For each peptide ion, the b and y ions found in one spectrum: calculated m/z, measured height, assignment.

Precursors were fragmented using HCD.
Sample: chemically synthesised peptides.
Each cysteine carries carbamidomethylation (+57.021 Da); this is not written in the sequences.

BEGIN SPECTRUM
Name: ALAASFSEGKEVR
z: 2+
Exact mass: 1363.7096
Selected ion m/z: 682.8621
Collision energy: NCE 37
#	mz	Relative intensity	annotation
1	175.119	197	y1
2	185.128	1000	b2
3	256.166	674	b3
4	274.187	414	y2
5	327.203	51	b4
6	402.714	87	y7++
7	403.230	95	y3
8	414.235	42	b5
9	476.248	108	y8++
10	519.764	168	y9++
11	531.325	51	y4
12	546.272	25	b11++
13	555.283	132	y10++
14	588.346	466	y5
15	590.801	80	y11++
16	647.344	25	y12++
17	717.389	249	y6
18	777.378	13	b8
19	804.421	749	y7
20	951.489	451	y8
21	1038.521	747	y9
22	1091.537	55	b11
23	1109.559	420	y10
24	1180.596	465	y11
25	1293.680	7	y12
END SPECTRUM

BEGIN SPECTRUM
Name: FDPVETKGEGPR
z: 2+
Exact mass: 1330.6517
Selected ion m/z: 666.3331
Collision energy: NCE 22
#	mz	Relative intensity	annotation
1	263.103	20	b2
2	272.172	2	y2
3	329.193	27	y3
4	360.155	11	b3
5	437.225	8	y8++
6	458.236	4	y4
7	459.224	12	b4
8	486.759	5	y9++
9	515.257	40	y5
10	535.285	1000	y10++
11	588.266	20	b5
12	592.799	40	y11++
13	643.352	18	y6
14	689.314	9	b6
15	744.400	41	y7
16	817.409	9	b7
17	873.442	50	y8
18	972.511	13	y9
19	1003.473	13	b9
20	1069.564	33	y10
END SPECTRUM

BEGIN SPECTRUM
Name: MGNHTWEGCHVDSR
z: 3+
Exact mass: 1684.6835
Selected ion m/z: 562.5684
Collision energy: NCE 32
#	mz	Relative intensity	annotation
1	175.119	52	y1
2	189.069	40	b2
3	262.151	1000	y2
4	303.112	25	b3
5	307.156	242	y5++
6	377.178	224	y3
7	387.172	48	y6++
8	415.682	180	y7++
9	428.674	12	b7++
10	440.171	70	b4
11	457.185	17	b8++
12	476.246	305	y4
13	480.204	47	y8++
14	541.219	83	b5
15	573.243	115	y9++
16	605.729	66	b10++
17	613.305	245	y5
18	623.767	173	y10++
19	655.264	18	b11++
20	692.297	102	y11++
21	712.777	164	b12++
22	727.298	45	b6
23	749.318	21	y12++
24	756.293	20	b13++
25	773.336	47	y6
26	777.829	63	y13++
27	830.357	160	y7
28	856.341	50	b7
29	913.362	50	b8
30	959.400	119	y8
31	1073.393	80	b9
32	1145.479	72	y9
33	1246.527	43	y10
END SPECTRUM

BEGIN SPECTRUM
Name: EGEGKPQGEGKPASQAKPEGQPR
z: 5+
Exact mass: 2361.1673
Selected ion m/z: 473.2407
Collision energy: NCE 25
#	mz	Relative intensity	annotation
1	175.119	30	y1
2	187.071	221	b2
3	272.172	138	y2
4	342.177	327	y6++
5	406.225	27	y7++
6	422.558	345	y12+++
7	441.743	33	y8++
8	457.252	83	y4
9	484.264	229	y14+++
10	505.773	55	y9++
11	527.278	177	y15+++
12	546.285	1000	y16+++
13	549.289	96	y10++
14	584.807	40	y11++
15	586.294	44	y5
16	588.971	91	y17+++
17	621.322	652	y18+++
18	633.333	642	y12++
19	683.347	495	y6
END SPECTRUM

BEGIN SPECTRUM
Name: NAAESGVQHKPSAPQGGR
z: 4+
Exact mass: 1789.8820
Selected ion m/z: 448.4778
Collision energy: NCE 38
#	mz	Relative intensity	annotation
1	175.119	157	y1
2	186.087	169	b2
3	257.640	500	y5++
4	289.162	482	y3
5	385.201	63	y8++
6	417.220	431	y4
7	449.249	98	y9++
8	514.273	659	y5
9	585.310	78	y6
10	631.342	48	y12++
11	672.342	107	y7
12	703.368	126	y14++
13	767.890	51	y15++
14	769.395	1000	y8
15	897.490	188	y9
16	1034.549	81	y10
END SPECTRUM

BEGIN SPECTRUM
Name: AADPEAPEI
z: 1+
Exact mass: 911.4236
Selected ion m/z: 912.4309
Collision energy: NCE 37
#	mz	Relative intensity	annotation
1	143.081	174	b2
2	258.108	314	b3
3	261.145	120	y2
4	355.161	126	b4
5	358.197	1000	y3
6	429.234	169	y4
7	484.204	296	b5
8	555.241	189	b6
9	655.330	31	y6
END SPECTRUM

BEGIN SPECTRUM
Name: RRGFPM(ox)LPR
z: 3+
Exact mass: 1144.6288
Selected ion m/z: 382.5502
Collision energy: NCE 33
#	mz	Relative intensity	annotation
1	136.589	19	y2++
2	157.108	182	b2++
3	175.119	769	y1
4	185.619	261	b3++
5	259.153	344	b4++
6	272.172	1000	y2
7	307.680	175	b5++
8	315.176	137	y5++
9	381.197	289	b6++
10	385.256	639	y3
11	437.739	64	b7++
12	495.271	37	y8++
13	517.299	59	b4
14	532.291	236	y4
15	614.352	33	b5
16	629.344	96	y5
END SPECTRUM

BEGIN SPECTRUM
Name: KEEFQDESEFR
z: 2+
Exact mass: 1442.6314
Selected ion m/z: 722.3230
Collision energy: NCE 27
#	mz	Relative intensity	annotation
1	175.119	188	y1
2	258.145	209	b2
3	322.187	851	y2
4	387.187	267	b3
5	451.230	74	y3
6	455.699	8	y7++
7	529.233	27	y8++
8	534.256	153	b4
9	538.262	329	y4
10	658.276	31	y10++
11	662.314	113	b5
12	667.305	677	y5
13	777.341	370	b6
14	782.332	648	y6
15	906.384	104	b7
16	910.390	552	y7
17	1057.458	726	y8
18	1122.459	294	b9
19	1186.501	1000	y9
20	1269.527	63	b10
21	1315.544	851	y10
END SPECTRUM

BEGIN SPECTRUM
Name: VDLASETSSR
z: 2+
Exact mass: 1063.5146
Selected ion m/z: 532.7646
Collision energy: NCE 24
#	mz	Relative intensity	annotation
1	175.119	14	y1
2	215.103	305	b2
3	262.151	24	y2
4	328.187	379	b3
5	333.656	9	y6++
6	349.183	61	y3
7	369.175	24	y7++
8	399.224	195	b4
9	425.717	234	y8++
10	450.231	174	y4
11	483.230	19	y9++
12	486.256	36	b5
13	579.273	207	y5
14	615.298	27	b6
15	666.305	1000	y6
16	716.346	10	b7
17	737.342	694	y7
18	850.427	394	y8
19	965.453	187	y9
END SPECTRUM